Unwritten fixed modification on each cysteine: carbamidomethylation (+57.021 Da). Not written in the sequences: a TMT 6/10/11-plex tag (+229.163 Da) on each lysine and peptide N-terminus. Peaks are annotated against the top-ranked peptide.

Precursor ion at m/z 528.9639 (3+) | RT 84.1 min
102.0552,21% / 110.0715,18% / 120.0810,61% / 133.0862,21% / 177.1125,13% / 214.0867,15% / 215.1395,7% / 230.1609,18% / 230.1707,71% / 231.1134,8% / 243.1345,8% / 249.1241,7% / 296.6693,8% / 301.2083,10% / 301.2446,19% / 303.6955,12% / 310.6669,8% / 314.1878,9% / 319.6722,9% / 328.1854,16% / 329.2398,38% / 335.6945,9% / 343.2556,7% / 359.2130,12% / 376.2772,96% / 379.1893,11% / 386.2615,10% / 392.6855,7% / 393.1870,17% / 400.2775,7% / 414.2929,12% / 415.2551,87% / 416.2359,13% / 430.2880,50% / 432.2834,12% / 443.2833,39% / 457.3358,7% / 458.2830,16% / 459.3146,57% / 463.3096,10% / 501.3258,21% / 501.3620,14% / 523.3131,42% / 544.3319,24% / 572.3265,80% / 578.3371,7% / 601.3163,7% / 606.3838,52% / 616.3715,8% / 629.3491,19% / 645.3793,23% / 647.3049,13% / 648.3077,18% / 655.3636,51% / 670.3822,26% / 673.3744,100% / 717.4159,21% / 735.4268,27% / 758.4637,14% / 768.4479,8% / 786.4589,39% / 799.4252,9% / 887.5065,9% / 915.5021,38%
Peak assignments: 102.06 is imm E | 120.08 is imm F | 215.14 is internal TL | 230.17 is cleaved tag | 243.13 is internal LE | 301.24 is a1 | 303.70 is y3-CH4SO^2 | 329.24 is b1 | 335.69 is y3^2 | 376.28 is y1 | 443.28 is b2 | 459.31 is y2-CH4SO | 523.31 is y2 | 544.33 is a3 | 572.33 is b3 | 606.38 is y3-CH4SO | 645.38 is a4 | 655.36 is b4-H2O | 670.38 is y3 | 673.37 is b4 | 735.43 is y4-CH4SO | 758.46 is a5 | 768.45 is b5-H2O | 786.46 is b5 | 799.43 is y4 | 887.51 is a6 | 915.50 is b6
Best candidate: VNETLEFM[Oxidation]K (99%)
Elemental formula: C65[13C]8H119N13[15N]2O21S; Calculated monoisotopic mass: 1583.8635 Da; Error: +4.0 ppm; Matched intensity: 63%; From protein: Hemerythrin-like metal-binding protein (Dhaf_2262, B8FST2); Location: 45-53; Taxon: Desulfitobacterium hafniense; Residues the ladder does not order: none

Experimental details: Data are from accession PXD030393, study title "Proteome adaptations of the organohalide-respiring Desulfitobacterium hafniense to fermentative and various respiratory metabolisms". Species sampled: Desulfitobacterium hafniense DCB-2. The sample: strain: DCB-2; material: cells; extract: OFF-Gel peptide fraction; fraction: 01. Protein cleavage by trypsin. The mass spectrometer used was Orbitrap Fusion Lumos, with HCD as the fragmentation method.